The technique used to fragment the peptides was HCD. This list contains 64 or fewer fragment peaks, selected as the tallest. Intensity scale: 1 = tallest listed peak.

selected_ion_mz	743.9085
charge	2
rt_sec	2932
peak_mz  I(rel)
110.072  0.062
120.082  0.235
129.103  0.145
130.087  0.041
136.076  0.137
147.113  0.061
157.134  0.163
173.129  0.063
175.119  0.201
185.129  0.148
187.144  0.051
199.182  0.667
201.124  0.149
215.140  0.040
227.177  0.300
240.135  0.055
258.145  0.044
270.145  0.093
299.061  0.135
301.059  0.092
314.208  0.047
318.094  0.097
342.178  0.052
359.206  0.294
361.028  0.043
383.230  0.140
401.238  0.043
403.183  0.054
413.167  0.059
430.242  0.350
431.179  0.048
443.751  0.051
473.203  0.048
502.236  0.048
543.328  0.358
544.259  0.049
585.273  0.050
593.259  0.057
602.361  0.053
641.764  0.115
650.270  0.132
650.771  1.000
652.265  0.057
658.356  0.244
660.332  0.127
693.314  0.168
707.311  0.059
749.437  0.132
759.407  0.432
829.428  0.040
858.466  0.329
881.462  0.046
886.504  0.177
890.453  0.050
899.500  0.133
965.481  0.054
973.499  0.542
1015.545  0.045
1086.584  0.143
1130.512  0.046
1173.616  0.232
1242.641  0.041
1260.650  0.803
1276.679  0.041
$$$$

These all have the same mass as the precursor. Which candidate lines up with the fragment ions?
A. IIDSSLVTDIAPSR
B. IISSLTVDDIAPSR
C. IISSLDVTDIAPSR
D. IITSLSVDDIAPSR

C, sequence IISSLDVTDIAPSR. Matched b and y ions per candidate: 9 for A, 12 for B, 14 for C and 7 for D.

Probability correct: 0.99
Annotation:
157.134,internal IA-CO
173.129,internal IS-CO
175.119,y1
185.129,internal IA
199.182,a2
201.124,internal IS
227.177,b2
314.208,b3
342.178,y3-NH3
359.206,y3
383.230,b4-H2O
401.238,b4
403.183,internal SSLD
430.242,y4
431.179,internal DVTD
543.328,y5
658.356,y6
759.407,y7
858.466,y8
973.499,y9
1086.584,y10
1173.616,y11
1242.641,y12-H2O
1260.650,y12